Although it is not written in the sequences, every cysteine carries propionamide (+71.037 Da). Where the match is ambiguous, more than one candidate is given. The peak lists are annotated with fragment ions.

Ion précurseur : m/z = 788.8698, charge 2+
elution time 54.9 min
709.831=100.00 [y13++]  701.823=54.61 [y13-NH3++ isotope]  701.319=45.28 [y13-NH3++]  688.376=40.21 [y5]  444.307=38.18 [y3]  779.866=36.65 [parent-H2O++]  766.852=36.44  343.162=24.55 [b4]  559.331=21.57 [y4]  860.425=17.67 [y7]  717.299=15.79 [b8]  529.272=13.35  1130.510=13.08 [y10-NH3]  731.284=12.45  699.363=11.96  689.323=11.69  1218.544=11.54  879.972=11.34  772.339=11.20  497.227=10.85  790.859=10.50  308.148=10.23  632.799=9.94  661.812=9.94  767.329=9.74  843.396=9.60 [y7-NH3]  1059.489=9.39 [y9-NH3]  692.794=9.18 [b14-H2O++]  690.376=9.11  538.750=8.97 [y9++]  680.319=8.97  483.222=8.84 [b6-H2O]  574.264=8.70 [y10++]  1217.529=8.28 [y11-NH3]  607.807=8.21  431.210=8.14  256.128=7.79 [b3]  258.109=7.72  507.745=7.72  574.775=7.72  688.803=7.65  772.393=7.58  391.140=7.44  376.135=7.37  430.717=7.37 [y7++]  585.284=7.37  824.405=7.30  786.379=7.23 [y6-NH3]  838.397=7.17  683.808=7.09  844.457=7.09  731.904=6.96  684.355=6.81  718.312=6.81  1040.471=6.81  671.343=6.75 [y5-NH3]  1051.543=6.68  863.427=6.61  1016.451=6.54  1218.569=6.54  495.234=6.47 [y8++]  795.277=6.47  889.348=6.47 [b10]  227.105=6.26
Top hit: GTPSSASEGDEDLRR (confidence 0.99)
Precursor error: +8.0 ppm; Source protein: Paralemmin-1 (PALM, O75781); Neutral mass: 1575.725 Da; Termini: one end was not made by the enzyme

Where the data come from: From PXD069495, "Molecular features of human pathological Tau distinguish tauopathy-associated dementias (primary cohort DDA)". In terms of species, the sample is from Homo sapiens. Proteins were proteolysed with trypsin. Instrument = timsTOF Pro.